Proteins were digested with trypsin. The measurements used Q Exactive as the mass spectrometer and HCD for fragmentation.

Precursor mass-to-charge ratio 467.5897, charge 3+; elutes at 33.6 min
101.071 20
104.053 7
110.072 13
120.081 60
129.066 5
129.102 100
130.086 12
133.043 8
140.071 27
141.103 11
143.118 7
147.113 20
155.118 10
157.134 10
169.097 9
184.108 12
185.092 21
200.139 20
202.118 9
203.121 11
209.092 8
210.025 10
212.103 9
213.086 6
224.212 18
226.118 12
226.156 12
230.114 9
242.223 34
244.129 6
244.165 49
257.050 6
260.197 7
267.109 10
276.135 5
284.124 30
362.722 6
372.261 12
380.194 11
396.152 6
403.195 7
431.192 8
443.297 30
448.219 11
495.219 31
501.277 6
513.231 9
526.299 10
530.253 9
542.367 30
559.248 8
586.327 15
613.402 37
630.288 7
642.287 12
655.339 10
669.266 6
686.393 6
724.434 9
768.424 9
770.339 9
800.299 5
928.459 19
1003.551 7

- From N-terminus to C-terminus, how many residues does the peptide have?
  13 amino acid residues.

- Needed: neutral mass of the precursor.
  It comes to 1399.747 Da, via (m/z − 1.00728) × 3.

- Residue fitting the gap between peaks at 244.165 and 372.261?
  Observed 128.096, residue mass 128.095, matched to lysine (K).

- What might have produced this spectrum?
  QTPADFQAVAKPK (confidence 0.99)

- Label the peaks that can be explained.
  147.11 is y1 | 244.17 is y2 | 372.26 is y3 | 443.30 is y4 | 542.37 is y5 | 613.40 is y6 | 1003.55 is y9 | 586.33 is y11++ | 230.11 is b2 | 513.23 is b5 | 129.10 is y1-H2O | 130.09 is y1-NH3 | 226.16 is y2-H2O | 724.43 is y7-NH3 | 362.72 is y7-NH3++ | 212.10 is b2-H2O | 213.09 is b2-NH3 | 380.19 is b4-H2O | 495.22 is b5-H2O | 642.29 is b6-H2O | 770.34 is b7-H2O | 101.07 is a1 | 202.12 is a2 | 141.10 is internal PA-CO | 169.10 is internal PA | 200.14 is internal AK | 276.14 is internal FQ | 284.12 is internal PAD | 431.19 is internal PADF | 559.25 is internal PADFQ | 630.29 is internal PADFQA | 120.08 is immonium F
Looks chimeric with: DKVMC[+57.0215]IEHEIK [z=3] - 244.13 is b2 | 260.20 is y2 | 526.30 is y4 | 655.34 is y5 | 768.42 is y6 | 928.46 is y7